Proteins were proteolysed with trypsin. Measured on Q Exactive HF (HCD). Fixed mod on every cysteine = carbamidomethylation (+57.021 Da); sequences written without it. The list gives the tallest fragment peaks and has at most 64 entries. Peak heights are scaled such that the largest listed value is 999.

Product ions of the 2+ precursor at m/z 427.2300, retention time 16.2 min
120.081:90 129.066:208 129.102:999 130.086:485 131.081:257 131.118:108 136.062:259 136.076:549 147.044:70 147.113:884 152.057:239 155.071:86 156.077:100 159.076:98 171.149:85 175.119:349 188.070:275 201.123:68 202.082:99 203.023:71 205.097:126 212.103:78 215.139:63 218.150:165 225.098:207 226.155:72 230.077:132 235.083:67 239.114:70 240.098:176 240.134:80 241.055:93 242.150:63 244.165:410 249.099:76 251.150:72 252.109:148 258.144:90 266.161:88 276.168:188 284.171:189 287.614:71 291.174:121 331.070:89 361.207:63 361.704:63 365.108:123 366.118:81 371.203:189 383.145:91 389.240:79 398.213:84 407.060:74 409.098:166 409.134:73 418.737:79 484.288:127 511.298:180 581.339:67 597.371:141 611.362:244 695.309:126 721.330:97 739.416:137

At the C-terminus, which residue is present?
Lysine (K).

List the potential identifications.
* NDILNHK [99%]

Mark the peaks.
129.102 (y1-H2O), 130.086 (y1-NH3), 147.113 (y1), 202.082 (a2), 230.077 (b2), 266.161 (y2-H2O), 284.171 (y2), 398.213 (y3), 511.298 (y4), 739.416 (y6)

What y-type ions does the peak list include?
y1, y2, y3, y4 and y6.

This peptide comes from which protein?
Bleomycin hydrolase (BLMH, Q13867), residues 178 to 184.

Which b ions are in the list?
b2.